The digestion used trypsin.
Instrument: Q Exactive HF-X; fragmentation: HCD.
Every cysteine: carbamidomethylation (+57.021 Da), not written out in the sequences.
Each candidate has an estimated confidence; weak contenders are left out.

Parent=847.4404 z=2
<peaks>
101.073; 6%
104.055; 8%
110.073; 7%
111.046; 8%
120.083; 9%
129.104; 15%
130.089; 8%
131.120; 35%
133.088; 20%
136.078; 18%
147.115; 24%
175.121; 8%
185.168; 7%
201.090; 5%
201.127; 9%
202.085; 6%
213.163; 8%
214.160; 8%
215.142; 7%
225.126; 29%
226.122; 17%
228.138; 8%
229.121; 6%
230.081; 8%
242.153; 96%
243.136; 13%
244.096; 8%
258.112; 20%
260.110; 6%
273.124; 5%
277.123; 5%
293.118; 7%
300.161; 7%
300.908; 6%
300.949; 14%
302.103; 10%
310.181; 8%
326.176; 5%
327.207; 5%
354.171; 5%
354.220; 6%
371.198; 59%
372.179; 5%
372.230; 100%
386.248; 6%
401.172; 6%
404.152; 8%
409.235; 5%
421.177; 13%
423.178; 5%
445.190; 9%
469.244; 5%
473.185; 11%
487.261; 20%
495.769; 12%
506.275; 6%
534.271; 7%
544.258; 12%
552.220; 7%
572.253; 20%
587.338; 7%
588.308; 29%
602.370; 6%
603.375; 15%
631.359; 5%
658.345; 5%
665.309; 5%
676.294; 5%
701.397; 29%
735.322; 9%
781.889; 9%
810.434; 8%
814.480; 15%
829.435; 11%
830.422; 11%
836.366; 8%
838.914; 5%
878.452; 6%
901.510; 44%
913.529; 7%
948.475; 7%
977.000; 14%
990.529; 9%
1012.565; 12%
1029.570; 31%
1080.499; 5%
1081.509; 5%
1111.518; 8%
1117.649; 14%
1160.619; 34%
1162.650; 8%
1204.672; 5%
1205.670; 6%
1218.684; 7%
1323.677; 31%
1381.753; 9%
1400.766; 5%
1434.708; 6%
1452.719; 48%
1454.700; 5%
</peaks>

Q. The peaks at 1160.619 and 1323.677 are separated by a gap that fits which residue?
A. The residue mass of tyrosine (Y) is 163.063, which matches the gap of 163.058.

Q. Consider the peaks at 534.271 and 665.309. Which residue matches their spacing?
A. Delta = 131.038; match: methionine (M) (residue mass 131.040).

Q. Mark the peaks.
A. y1 +K (147.115), y3 +PQ (372.230), y4 +D (487.261), y5 +T (588.308), y6 +L (701.397), y7 +L (814.480), y8 +S (901.510), y9 +Q (1029.570), y10 +M (1160.619), y11 +Y (1323.677), y12 +E (1452.719), b2 +IQ (242.153), b3 +E (371.198), b4 +Y (534.271), b5 +M (665.309), y1-18 (129.104), y1-17 (130.089), y3-18 (354.220), y4-18 (469.244), y12-18 (1434.708), y13-18(2+) (781.889), b2-17 (225.126), b3-17 (354.171), a2 (214.160), parent-17(2+) (838.914), int. SL (201.127), int. LT (215.142), int. PQ (226.122), int. QE (258.112), int. MQ (260.110), int. EY (293.118), int. QEY (421.177), int. YMQ (423.178), int. QEYM (552.220), immonium Q (101.073), immonium M (104.055), immonium Y (136.078)

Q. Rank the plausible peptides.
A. {"IQEYMQSLLTDPQK": "99%"}